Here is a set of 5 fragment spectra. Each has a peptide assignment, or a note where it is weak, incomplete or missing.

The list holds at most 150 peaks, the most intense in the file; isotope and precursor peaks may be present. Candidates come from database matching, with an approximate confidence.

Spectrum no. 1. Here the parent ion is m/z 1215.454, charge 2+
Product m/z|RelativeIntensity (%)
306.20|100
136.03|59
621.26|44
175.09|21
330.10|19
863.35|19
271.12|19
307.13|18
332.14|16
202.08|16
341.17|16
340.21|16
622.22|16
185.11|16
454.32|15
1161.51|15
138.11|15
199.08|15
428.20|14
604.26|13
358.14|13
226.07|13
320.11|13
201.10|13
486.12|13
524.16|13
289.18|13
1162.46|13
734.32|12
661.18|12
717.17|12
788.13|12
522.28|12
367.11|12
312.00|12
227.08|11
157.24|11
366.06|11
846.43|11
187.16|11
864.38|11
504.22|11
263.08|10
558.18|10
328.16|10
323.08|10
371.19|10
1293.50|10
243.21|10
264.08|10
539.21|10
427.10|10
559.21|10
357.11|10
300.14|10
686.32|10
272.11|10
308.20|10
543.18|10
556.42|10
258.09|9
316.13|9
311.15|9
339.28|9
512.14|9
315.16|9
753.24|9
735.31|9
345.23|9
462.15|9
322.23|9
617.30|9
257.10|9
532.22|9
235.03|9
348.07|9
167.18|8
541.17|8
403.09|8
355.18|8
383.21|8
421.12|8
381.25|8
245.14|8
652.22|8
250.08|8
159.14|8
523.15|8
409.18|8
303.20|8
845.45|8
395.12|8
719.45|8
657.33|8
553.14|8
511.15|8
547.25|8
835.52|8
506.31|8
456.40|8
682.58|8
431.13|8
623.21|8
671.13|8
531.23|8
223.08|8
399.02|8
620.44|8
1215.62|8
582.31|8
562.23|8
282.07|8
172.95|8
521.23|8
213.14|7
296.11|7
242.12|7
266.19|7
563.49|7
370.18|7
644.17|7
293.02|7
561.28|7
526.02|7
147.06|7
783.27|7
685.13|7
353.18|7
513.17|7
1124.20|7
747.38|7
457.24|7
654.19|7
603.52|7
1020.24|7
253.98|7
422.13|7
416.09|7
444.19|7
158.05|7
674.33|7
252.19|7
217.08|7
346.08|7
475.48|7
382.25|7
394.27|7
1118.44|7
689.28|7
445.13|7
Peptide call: SNSSYLGSDEMGS[Phospho]GDELPCDMR
Est. probability: 65%
Runners-up: SNSSYLGS[Phospho]DEMGSGDELPCDMR (confidence 30%)
The site of the modification is ambiguous.
Ions assigned (first sequence): y1 +R (175.09); y2 +M (306.20); y3 +D (421.12); y4 +C (524.16); y5 +P (621.26); y6 +L (734.32); y7 +E (863.35); b2 +SN (202.08); b3 +S (289.18); b5 +SY (539.21); b6 +L (652.22); y5-17 (604.26); y11-98 (1161.51); b2-17 (185.11); b3-18 (271.12); b4-18 (358.14); b5-18 (521.23); a5 (511.15); imm. Y (136.03); y5 isotope (622.22); y7 isotope (864.38); y11-98 isotope (1162.46)

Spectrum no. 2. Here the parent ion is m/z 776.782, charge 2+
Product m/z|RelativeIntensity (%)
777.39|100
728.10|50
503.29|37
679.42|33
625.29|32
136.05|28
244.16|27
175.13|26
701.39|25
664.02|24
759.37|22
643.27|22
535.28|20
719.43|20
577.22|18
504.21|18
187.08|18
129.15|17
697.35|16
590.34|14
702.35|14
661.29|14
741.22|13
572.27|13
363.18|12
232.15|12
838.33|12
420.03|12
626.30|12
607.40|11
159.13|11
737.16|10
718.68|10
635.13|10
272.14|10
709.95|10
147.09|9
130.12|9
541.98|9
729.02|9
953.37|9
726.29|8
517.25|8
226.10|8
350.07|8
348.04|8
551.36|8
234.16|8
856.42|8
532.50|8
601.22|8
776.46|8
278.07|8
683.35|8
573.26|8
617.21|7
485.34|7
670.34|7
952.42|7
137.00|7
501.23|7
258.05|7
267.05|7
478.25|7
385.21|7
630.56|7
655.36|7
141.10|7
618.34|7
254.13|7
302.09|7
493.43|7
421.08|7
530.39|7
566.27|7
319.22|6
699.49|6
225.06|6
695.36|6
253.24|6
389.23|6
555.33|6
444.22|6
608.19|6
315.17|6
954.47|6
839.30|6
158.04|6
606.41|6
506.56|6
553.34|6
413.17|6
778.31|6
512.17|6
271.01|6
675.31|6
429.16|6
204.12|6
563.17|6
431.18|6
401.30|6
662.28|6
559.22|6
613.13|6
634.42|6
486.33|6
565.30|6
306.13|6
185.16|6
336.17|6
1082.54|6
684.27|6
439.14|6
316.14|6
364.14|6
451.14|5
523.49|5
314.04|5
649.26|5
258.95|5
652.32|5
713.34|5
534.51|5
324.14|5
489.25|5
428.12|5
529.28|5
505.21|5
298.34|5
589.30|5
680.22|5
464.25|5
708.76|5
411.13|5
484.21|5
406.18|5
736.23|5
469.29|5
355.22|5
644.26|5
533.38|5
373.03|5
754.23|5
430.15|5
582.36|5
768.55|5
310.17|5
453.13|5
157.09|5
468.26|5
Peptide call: GEGEEDHES[Phospho]PSSGR
Est. probability: 99%
Residues whose order the peaks leave open: G1-E2, E5-D6
Ions assigned: y1 +R (175.13); y2 +G (232.15); y3 +S (319.22); y4 +S (406.18); y5 +P (503.29); y6 +S[Phospho] (670.34); b2 +GE (187.08); b3 +G (244.16); b4 +E (373.03); b6 +ED (617.21); b7 +H (754.23); y6-98 (572.27); y7-98 (701.39); y8-98 (838.33); y9-98 (953.37); y10-98 (1082.54); b3-18 (226.10); b4-18 (355.22); b5-18 (484.21); b7-18 (736.23); b9-98 (952.42); a2 (159.13); prec-98^2 (728.10); y7-98 isotope (702.35); y8-98 isotope (839.30); y9-98 isotope (954.47)

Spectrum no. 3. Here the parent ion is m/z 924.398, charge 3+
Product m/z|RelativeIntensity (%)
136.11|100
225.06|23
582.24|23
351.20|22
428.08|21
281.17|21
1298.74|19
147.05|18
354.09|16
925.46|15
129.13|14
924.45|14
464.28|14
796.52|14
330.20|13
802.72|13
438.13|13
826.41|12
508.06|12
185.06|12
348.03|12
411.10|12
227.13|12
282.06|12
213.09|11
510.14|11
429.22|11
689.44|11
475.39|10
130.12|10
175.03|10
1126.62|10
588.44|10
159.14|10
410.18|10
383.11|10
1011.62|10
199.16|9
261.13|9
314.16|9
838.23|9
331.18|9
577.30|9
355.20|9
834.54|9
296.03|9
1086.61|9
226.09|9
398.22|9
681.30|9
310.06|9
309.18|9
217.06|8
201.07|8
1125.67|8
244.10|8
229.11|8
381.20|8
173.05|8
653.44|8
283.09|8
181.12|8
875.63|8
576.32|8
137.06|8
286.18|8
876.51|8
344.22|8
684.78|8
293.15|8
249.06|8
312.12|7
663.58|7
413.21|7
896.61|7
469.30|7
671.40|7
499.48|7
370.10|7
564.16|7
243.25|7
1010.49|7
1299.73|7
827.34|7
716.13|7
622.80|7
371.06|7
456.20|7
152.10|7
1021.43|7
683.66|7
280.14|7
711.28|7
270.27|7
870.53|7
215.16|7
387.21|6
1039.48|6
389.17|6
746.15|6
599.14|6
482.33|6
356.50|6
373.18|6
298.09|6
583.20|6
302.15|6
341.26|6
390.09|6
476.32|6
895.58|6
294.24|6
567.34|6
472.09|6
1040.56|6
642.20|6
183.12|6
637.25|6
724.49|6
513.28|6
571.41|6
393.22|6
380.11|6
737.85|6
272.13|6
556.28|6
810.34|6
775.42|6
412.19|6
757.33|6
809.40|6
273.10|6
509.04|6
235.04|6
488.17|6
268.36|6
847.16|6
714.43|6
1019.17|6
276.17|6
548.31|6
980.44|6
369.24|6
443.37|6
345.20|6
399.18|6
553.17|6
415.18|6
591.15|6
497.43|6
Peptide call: unassigned

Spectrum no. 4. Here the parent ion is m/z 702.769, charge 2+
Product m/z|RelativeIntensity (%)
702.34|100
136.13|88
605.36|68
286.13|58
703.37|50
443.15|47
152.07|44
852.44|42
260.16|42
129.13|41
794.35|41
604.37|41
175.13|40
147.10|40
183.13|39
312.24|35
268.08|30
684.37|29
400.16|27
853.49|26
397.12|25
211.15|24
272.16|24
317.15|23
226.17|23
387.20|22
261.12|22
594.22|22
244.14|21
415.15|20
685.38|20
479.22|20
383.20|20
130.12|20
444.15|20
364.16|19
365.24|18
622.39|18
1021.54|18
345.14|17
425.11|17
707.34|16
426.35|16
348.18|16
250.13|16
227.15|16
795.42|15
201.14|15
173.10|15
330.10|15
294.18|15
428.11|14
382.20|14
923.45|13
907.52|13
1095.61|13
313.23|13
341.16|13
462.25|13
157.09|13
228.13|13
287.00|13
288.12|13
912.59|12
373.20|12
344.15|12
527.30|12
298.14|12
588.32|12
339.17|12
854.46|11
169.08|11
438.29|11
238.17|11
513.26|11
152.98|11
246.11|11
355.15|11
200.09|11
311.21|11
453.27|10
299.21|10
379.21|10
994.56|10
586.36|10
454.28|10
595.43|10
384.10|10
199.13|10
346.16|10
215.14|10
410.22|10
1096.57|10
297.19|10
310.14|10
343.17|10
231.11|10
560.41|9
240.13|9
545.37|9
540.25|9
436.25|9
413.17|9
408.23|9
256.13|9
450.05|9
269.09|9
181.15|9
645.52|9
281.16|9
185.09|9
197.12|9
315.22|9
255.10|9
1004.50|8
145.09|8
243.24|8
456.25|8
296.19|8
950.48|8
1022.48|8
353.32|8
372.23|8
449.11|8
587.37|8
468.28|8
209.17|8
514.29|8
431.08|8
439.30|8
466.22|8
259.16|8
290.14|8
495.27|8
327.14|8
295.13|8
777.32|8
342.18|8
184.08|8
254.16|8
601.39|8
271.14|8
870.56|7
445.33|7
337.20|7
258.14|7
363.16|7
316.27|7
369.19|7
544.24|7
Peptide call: SS[Phospho]ENLSLDDCNK
Est. probability: 60%
Runners-up: S[Phospho]SENLSLDDCNK (confidence 35%)
The site of the modification is ambiguous.
Ions assigned (first sequence): y1 +K (147.10); y3 +CN (364.16); y4 +D (479.22); y6 +LD (707.34); y7 +S (794.35); y8 +L (907.52); y9 +N (1021.54); b2 +SS[Phospho] (255.10); y1-18 (129.13); b2-98 (157.09); b3-98 (286.13); b4-98 (400.16); b5-98 (513.26); y5 or b5-17 (594.22); y7 isotope (795.42); y9 isotope (1022.48)

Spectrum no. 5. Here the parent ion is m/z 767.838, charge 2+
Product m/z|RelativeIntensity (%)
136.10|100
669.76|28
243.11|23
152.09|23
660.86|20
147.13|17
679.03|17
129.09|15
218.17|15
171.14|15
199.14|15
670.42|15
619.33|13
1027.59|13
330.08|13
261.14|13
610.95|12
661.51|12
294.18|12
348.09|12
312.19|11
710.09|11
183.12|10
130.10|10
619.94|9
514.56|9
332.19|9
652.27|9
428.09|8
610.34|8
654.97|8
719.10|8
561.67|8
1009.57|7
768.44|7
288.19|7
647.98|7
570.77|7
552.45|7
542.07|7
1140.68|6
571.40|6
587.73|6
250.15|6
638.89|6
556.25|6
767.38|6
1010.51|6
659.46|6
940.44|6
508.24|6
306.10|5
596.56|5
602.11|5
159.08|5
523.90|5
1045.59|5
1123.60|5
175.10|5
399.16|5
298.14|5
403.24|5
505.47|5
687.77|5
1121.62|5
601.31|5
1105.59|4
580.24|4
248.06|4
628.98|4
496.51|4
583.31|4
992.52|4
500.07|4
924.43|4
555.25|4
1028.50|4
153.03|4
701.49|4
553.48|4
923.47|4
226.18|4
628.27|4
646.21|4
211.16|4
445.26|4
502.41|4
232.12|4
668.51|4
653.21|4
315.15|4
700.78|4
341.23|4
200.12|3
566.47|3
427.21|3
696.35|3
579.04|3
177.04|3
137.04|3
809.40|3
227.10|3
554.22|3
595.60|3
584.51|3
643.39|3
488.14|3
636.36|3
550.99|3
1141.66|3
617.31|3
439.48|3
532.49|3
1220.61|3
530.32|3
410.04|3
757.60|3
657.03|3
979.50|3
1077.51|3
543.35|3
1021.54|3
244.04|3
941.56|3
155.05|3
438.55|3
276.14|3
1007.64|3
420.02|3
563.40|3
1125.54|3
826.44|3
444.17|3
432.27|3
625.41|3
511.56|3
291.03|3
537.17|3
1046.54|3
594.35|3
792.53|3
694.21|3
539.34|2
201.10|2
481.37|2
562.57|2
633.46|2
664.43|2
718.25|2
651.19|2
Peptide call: TPLSNS[Phospho]RSS[Phospho]LNAK
Est. probability: 30%
Runners-up: TPLSNSRS[Phospho]S[Phospho]LNAK (confidence 20%); TPLS[Phospho]NSRSS[Phospho]LNAK (confidence 20%); TPLSNS[Phospho]RS[Phospho]SLNAK (confidence 10%); something else (confidence 20%)
The site of the modification is ambiguous.
Ions assigned (first sequence): y1 +K (147.13); y2 +A (218.17); y3 +N (332.19); y4 +L (445.26); b2 +TP (199.14); b3 +L (312.19); b4 +S (399.16); b8 (923.47); y1-18 (129.09); y6-98 (601.31); y8-98 (924.43); y10-98 (1125.54); y11-98^2 (619.94); b3-18 (294.18); b9-98 (992.52); b10-98 (1105.59); b11-98^2 (610.34); a2 (171.14); a6 (652.27); y7^2 or y4-17 (428.09); prec-98^2 (719.10)

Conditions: The sample under study is from Mus musculus. The measurements were made on Orbitrap Fusion Lumos. Fragment m/z values are accurate only to about 0.5.